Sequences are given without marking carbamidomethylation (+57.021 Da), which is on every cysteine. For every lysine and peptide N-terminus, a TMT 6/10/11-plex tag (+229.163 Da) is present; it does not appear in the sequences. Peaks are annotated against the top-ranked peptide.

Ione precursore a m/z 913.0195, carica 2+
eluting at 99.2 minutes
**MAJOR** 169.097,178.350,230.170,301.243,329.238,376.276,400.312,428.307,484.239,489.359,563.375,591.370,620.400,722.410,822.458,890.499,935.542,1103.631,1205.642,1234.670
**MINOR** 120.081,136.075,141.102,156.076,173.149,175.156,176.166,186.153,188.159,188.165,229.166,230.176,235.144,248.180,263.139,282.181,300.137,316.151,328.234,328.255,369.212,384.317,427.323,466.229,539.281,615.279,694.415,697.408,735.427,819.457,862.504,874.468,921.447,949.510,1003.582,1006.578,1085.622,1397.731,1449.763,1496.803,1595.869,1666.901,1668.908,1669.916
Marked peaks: 376.28 -> y1 +K | 489.36 -> y2 +L | 620.40 -> y3 +M | 735.43 -> y4 +D | 822.46 -> y5 +S | 935.54 -> y6 +L | 1006.58 -> y7 +A | 1103.63 -> y8 +P | 1234.67 -> y9 +M | 1397.73 -> y10 +Y | 1496.80 -> y11 +V | 329.24 -> b1 +V | 428.31 -> b2 +V | 591.37 -> b3 +Y | 722.41 -> b4 +M | 819.46 -> b5 +P | 890.50 -> b6 +A | 1003.58 -> b7 +L | 1205.64 -> b9 +SD | 1449.76 -> b11 +ML | 1085.62 -> y8-H2O | 301.24 -> a1 | 400.31 -> a2 | 563.38 -> a3 | 694.42 -> a4 | 862.50 -> a6 | 141.10 -> internal PA-CO | 169.10 -> internal PA | 235.14 -> internal VY-CO | 263.14 -> internal VY | 282.18 -> internal PAL | 300.14 -> internal MPA | 316.15 -> internal LSD | 369.21 -> internal PALS | 484.24 -> internal PALSD | 615.28 -> internal PALSDM | 136.08 -> Imm-Y | 230.17 -> intact tag
Suggested sequence: VVYMPALSDMLK, 99%
Modified residues: only the fixed ones; Molecular formula: C78[13C]8H143N15[15N]2O21S2; Share of listed intensity explained: 85%; Bonds covered: 11 of 11; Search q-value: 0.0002; Organism: Homo sapiens; Neutral mass: 1824.024 Da; Order taken from the database: none

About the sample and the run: Organisms in this study: Homo sapiens and Mus musculus. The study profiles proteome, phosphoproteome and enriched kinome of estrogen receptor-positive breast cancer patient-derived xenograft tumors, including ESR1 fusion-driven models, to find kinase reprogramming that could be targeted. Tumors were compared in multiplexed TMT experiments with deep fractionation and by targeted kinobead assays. The sample: material: patient-derived xenograft tumor; clinical group: ER-positive breast cancer; fraction: 05. Digestion protease: trypsin. Acquisition: HCD on LTQ Orbitrap.